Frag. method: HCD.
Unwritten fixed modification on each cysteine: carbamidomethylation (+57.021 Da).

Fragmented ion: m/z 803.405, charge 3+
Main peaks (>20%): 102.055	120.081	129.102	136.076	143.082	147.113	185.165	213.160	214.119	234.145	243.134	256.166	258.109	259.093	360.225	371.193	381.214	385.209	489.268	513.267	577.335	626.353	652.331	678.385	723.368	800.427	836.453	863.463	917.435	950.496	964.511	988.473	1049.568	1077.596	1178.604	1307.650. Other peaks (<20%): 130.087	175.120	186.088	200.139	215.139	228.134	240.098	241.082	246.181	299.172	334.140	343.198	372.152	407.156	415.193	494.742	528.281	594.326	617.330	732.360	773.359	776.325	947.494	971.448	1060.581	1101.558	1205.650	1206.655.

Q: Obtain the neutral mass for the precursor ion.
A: Result 2407.193 Da; calc: (m/z − 1.00728) × 3.

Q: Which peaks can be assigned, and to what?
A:
E immonium: 102.06
F immonium: 120.08
y1-H2O: 129.10
y1-NH3: 130.09
Y immonium: 136.08
int AA: 143.08
y1: 147.11
a2: 185.17
int AN: 186.09
int NL-CO: 200.14
b2: 213.16
int VN: 214.12
int IE-CO: 215.14
int NL: 228.13
int EE-H2O: 241.08
int IE: 243.13
y2: 246.18
int DAA: 258.11
int EE: 259.09
int NAI: 299.17
int FDA: 334.14
y3-NH3: 343.20
b3: 360.23
int ADAN: 372.15
int YEN: 407.16
y4: 489.27
b5-H2O: 528.28
b6: 617.33
y5: 652.33
y6: 723.37
b7: 732.36
y7: 836.45
b9: 917.44
y8: 950.50
b10-NH3: 971.45
b10: 988.47
y9: 1049.57
b11: 1101.56
y10: 1178.60
y11: 1307.65

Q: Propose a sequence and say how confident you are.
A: VLFDAADANAIEEVNLAYENVK [secure, 99%]